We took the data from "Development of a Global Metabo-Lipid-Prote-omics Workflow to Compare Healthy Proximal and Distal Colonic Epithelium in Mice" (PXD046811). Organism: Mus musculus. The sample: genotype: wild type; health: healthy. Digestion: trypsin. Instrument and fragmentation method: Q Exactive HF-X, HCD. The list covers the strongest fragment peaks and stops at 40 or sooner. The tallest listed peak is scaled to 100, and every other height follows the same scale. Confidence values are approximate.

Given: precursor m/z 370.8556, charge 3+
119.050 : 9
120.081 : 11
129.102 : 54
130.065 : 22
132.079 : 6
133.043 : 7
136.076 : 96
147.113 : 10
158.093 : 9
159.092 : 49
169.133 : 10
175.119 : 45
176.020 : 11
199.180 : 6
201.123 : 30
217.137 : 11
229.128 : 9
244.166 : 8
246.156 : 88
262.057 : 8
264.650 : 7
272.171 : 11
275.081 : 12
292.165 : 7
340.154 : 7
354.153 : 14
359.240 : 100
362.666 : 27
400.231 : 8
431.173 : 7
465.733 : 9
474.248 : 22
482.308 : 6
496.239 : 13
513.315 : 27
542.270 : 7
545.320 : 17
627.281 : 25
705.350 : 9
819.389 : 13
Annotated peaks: 175.119 = y1, 246.156 = y2, 359.240 = y3, 545.320 = y4, 705.350 = y5, 819.389 = y6, 474.248 = y7(2+), 292.165 = b2, 158.093 = y1-17, 229.128 = y2-17, 264.650 = y4-17(2+), 465.733 = y7-17(2+), 275.081 = int(NC(cam)), 133.043 = imm. C(cam), 136.076 = imm. Y, 159.092 = imm. W
Assignment: YKNC(cam)WLAR (confident)
Molecular formula: C50H75N15O12S; Calculated monoisotopic mass: 1109.5440 Da; Precursor mass error: +0.8 ppm; Explained intensity: 59%; Bond coverage: 7 of 7; Organism: Mus musculus; Observed mass: 1109.545 Da; Order not fixed by the main ion series: none